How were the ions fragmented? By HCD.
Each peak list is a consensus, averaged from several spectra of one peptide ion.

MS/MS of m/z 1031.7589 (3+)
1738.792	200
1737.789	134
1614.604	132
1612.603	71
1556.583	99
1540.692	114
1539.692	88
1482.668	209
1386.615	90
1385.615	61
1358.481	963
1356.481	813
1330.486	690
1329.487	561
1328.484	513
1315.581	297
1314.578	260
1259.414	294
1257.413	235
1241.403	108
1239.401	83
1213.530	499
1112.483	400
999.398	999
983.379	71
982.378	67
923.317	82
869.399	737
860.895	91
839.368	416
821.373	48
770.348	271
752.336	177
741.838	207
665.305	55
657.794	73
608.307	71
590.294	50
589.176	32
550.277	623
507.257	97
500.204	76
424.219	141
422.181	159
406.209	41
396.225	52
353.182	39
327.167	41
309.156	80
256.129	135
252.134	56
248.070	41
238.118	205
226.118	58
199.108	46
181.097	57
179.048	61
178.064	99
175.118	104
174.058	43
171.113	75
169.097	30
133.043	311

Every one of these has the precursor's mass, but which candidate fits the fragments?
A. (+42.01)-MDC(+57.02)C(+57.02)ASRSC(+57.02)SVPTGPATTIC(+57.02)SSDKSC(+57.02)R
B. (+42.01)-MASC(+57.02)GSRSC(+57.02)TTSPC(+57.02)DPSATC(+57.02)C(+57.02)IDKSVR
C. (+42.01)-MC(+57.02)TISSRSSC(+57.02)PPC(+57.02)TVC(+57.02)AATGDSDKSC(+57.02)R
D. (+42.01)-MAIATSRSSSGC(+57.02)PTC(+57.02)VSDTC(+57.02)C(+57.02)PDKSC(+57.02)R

Answer: A ((+42.01)-MDC(+57.02)C(+57.02)ASRSC(+57.02)SVPTGPATTIC(+57.02)SSDKSC(+57.02)R).

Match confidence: 0.99
Labelled peaks:
mz,ion
999.398,y8
1356.481,b11
869.399,y16++
1330.486,a11 M+2
550.277,y4
1329.487,a11 M+1
1328.484,a11
1213.530,y10
839.368,y7
1112.483,y9
133.043,imm C(cam)
1315.581,y11 M+1
770.348,y14++
1314.578,y11
1257.413,b10
1482.668,y13
741.838,y13++
238.118,int. PTG-H2O
1738.792,y16 M+1
752.336,y6
422.181,y3
424.219,int. PTGPA
256.129,int. PTG
1737.789,y16
1540.692,y14 M+1
175.118,y1
1386.615,y12 M+1
1539.692,y14
1239.401,b10-H2O
923.317,b7
500.204,y8++
171.113,int. PT-CO
657.794,y11++
983.379,y8-NH3 M+1
982.378,y8-NH3
1385.615,y12
226.118,int. GPA
181.097,int. PT-H2O
665.305,y5
199.108,int. PT
174.058,b1
327.167,int. TGPA
248.070,int. SC(+57.02)
353.182,int. PTGP
169.097,int. PA